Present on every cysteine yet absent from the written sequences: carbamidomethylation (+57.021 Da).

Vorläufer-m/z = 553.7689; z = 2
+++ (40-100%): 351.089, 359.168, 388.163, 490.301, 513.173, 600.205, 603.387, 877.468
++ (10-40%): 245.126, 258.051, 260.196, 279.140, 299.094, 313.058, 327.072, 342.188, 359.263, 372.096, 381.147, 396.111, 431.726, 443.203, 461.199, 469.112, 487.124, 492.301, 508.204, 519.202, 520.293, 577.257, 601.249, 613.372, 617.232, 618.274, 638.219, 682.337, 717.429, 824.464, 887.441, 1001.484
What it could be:
1) DNCNLMVLK [99%]
Mods: only the fixed ones
Molecular formula: C45H79N13O15S2
Calculated mass: 1105.5260 Da
Cleavages seen: 5 of 8
Peak identities: 490.301 y4 | 603.387 y5 | 388.163 int(CNL) | 600.205 b5-NH3 | 519.202 int(CNLM) | 717.429 y6 | 372.096 b3-H2O | 487.124 b4-NH3 | 617.232 b5 | 260.196 y2 | 359.263 y3

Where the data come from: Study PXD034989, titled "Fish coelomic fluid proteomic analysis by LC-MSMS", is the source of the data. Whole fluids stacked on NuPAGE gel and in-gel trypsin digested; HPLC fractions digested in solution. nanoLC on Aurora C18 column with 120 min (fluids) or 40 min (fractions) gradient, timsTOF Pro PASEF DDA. Peptides were generated by digestion with trypsin. Instrument = timsTOF Pro.